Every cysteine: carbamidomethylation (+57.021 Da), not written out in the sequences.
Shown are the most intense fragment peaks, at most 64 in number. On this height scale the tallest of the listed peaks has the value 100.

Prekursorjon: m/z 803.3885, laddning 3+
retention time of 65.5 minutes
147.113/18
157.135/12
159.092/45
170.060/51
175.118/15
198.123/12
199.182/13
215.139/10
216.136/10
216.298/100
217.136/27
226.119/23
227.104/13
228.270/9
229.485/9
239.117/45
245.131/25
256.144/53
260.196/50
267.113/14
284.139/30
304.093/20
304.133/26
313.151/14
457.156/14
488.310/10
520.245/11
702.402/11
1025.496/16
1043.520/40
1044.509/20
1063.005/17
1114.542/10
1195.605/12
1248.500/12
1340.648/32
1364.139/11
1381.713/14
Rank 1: WPPEDDISKPEAPEDVDLDLK (confidence 0.90)
PTMs: none
Elemental formula: C107H162N24O39
Theoretical neutral mass: 2407.1431 Da
Bonds covered: 8 of 20
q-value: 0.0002
Protein match: LIM domain and actin binding 1 (LIMA1, A0A3Q1MSV9)
Position in protein: 608-628
Protein's organism: Bos taurus
Measured neutral mass: 2407.144 Da
Order taken from the database: W1-P2, P3-K9, P10-E11, P13-D15, V16-D17, L18-D19
Explained peaks: 147.113 = y1 | 260.196 = y2 | 488.310 = y4 | 702.402 = y6 | 1043.520 = y9 | 1114.542 = y10 | 1340.648 = y12 | 1063.005 = y19++ | 284.139 = b2 | 1025.496 = y9-H2O | 256.144 = a2 | 457.156 = internal-PEDD | 159.092 = immonium W

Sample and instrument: Species sampled: Bos taurus. Recorded for this sample: material: anterior pituitary; time: 21 weeks of age. Proteolysis: trypsin. The measurements used Q Exactive HF as the mass spectrometer and HCD for fragmentation.